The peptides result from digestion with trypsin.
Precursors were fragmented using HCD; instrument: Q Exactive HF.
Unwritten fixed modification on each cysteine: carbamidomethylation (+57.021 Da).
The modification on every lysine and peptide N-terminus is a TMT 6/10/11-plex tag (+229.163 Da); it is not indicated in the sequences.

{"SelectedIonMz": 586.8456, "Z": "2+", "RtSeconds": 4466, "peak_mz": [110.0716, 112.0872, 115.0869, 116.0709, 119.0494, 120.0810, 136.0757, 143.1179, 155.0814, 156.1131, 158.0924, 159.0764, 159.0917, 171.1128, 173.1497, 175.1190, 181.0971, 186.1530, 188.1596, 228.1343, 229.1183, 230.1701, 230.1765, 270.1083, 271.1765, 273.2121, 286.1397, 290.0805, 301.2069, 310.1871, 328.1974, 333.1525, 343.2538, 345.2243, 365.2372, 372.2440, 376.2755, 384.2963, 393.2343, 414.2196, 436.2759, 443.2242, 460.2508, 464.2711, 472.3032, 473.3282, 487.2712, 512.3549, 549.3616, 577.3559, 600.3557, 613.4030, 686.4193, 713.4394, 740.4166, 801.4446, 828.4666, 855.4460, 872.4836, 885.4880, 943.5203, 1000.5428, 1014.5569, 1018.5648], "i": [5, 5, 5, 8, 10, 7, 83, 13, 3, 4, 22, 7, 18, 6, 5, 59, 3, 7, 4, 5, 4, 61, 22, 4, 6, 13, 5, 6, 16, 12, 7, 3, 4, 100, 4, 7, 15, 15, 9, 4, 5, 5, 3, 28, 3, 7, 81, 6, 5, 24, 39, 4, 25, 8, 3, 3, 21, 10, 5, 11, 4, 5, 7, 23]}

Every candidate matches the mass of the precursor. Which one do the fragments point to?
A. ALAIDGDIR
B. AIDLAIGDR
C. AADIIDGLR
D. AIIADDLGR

Choice C (AADIIDGLR).

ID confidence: 0.99
Labelled peaks:
112.0872  Imm-R-NH3
143.1179  int GL-CO
158.0924  y1-NH3
171.1128  int GL
175.1190  y1
229.1183  int DI
230.1701  intact tag
271.1765  y2-NH3
273.2121  a1
286.1397  int IDG
301.2069  b1
328.1974  y3-NH3
345.2243  y3
372.2440  b2
443.2242  y4-NH3
460.2508  y4
487.2712  b3
600.3557  b4
686.4193  y6
713.4394  b5
801.4446  y7
828.4666  b6
872.4836  y8
885.4880  b7